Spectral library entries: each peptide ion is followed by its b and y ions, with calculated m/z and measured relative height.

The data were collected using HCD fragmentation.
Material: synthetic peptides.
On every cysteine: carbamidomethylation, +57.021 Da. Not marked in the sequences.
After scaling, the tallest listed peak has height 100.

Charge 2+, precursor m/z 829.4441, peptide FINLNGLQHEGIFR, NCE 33
175.119,19 (y1+)
261.160,36 (b2+)
322.187,14 (y2+)
375.203,68 (b3+)
435.271,3 (y3+)
488.287,5 (b4+)
492.293,40 (y4+)
528.783,9 (y9++)
585.804,14 (y10++)
602.330,2 (b5+)
621.336,25 (y5+)
642.346,9 (y11++)
659.351,5 (b6+)
699.368,25 (y12++)
755.910,4 (y13++)
758.394,52 (y6+)
886.453,42 (y7+)
999.537,18 (y8+)
1056.558,65 (y9+)
1166.595,3 (b10+)
1170.601,100 (y10+)
1223.617,5 (b11+)
1283.686,28 (y11+)
1397.728,49 (y12+)

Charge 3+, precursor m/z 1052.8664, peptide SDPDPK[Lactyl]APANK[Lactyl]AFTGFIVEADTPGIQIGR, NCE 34
175.119,91 (y1+)
232.140,19 (y2+)
473.283,28 (y4+)
712.315,13 (b6+)
740.441,100 (y7+)
783.352,66 (b7+)
841.489,55 (y8+)
956.516,46 (y9+)
1027.553,47 (y10+)
1156.596,53 (y11+)
1255.664,62 (y12+)
1368.748,18 (y13+)

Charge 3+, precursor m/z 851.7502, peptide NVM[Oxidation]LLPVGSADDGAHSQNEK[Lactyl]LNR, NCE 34
175.119,17 (y1+)
214.119,11 (b2+)
289.162,7 (y2+)
361.154,72 (b3+)
402.246,7 (y3+)
474.238,29 (b4+)
587.322,9 (b5+)
599.302,6 (y9++)
602.362,7 (y4+)
663.331,5 (y11++)
720.845,3 (y12++)
731.405,5 (y5+)
778.358,5 (y13++)
813.877,4 (y14++)
845.448,12 (y6+)
857.393,3 (y15++)
885.904,34 (y16++)
935.438,9 (y17++)
973.506,10 (y7+)
976.444,7 (b19++)
983.964,100 (y18++)
998.534,7 (b10+)
1040.506,11 (y19++)
1060.538,37 (y8+)
1097.048,2 (y20++)
1197.597,27 (y9+)
1325.656,24 (y11+)
1440.683,11 (y12+)
1555.710,8 (y13+)
1626.747,4 (y14+)
1770.800,6 (y16+)

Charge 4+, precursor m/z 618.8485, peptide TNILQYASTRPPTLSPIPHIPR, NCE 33
175.119,7 (y1+)
207.127,2 (y5+++)
216.098,100 (b2+)
261.661,8 (y4++)
272.172,11 (y2+)
310.187,39 (y5++)
329.182,32 (b3+)
385.256,9 (y3+)
415.256,4 (y7++)
442.263,6 (y12+++)
442.266,6 (b4+)
458.772,4 (y8++)
522.315,10 (y4+)
570.325,2 (b5+)
580.669,2 (y16+++)
619.367,90 (y5+)
635.023,2 (y17+++)
662.890,6 (y12++)
732.452,5 (y6+)
740.941,1 (y13++)
791.465,6 (y14++)
804.425,2 (b7+)
822.441,5 (b15++)
829.504,24 (y7+)
834.981,33 (y15++)
870.499,61 (y16++)
916.536,9 (y8+)
952.031,85 (y17++)
1016.060,14 (y18++)
1029.620,2 (y9+)
1072.602,2 (y19++)
1130.668,1 (y10+)
1148.606,3 (b10+)
1324.774,6 (y12+)

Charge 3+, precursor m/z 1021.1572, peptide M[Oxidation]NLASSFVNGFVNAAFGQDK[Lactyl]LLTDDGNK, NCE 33
147.113,10 (y1+)
261.156,9 (y2+)
262.086,68 (b2+)
318.177,38 (y3+)
375.170,85 (b3+)
433.204,40 (y4+)
446.207,34 (b4+)
533.239,9 (b5+)
548.231,40 (y5+)
620.271,3 (b6+)
649.279,100 (y6+)
761.873,3 (y13++)
762.363,88 (y7+)
767.339,12 (b7+)
866.408,15 (b8+)
875.447,53 (y8+)
980.451,7 (b9+)
1037.472,28 (b10+)
1075.563,28 (y9+)
1184.541,11 (b11+)
1190.590,34 (y10+)
1283.609,6 (b12+)
1318.649,10 (y11+)
1375.670,66 (y12+)
1397.652,1 (b13+)
1468.689,4 (b14+)
1522.738,37 (y13+)
1593.776,19 (y14+)
1664.813,5 (y15+)
1778.856,7 (y16+)
1877.924,2 (y17+)

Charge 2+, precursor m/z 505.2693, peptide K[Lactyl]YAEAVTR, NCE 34
175.119,7 (y1+)
276.167,4 (y2+)
288.161,1 (y5++)
364.187,9 (b2+)
375.235,4 (y3+)
405.211,1 (y7++)
435.224,10 (b3+)
446.272,20 (y4+)
564.266,1 (b4+)
575.315,21 (y5+)
635.304,1 (b5+)
646.352,100 (y6+)
734.372,1 (b6+)
809.415,46 (y7+)

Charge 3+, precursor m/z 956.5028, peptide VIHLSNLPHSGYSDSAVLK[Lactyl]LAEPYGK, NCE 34
147.113,12 (y1+)
204.134,25 (y2+)
213.160,5 (b2+)
297.150,2 (y5++)
350.219,61 (b3+)
367.198,12 (y3+)
463.303,11 (b4+)
464.250,100 (y4+)
506.290,3 (b9++)
550.335,3 (b5+)
578.317,2 (b11++)
593.293,12 (y5+)
664.330,21 (y6+)
664.378,3 (b6+)
760.878,5 (b14++)
777.414,21 (y7+)
777.462,11 (b7+)
804.394,5 (b15++)
839.913,19 (b16++)
889.447,14 (b17++)
945.989,4 (b18++)
977.530,22 (y8+)
997.497,2 (y18++)
1011.573,3 (b9+)
1046.023,9 (y19++)
1046.047,9 (b19++)
1090.614,20 (y9+)
1189.683,9 (y10+)
1203.103,5 (y22++)
1347.752,6 (y12+)
1462.779,4 (y13+)
1549.811,7 (y14+)
1769.896,3 (y16+)
1856.928,4 (y17+)

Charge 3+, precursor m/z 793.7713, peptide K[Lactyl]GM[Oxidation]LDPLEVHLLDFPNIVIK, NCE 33
147.113,64 (y1+)
258.145,94 (b2+)
260.197,73 (y2+)
359.265,25 (y3+)
405.180,100 (b3+)
518.264,12 (b4+)
633.291,56 (b5+)
654.887,28 (y11++)
683.445,38 (y6+)
704.422,14 (y12++)
830.513,36 (y7+)
874.011,46 (y15++)
945.540,45 (y8+)
954.482,20 (b16++)
972.471,30 (b8+)
1058.625,79 (y9+)
1071.539,19 (b9+)
1171.708,45 (y10+)
1308.767,34 (y11+)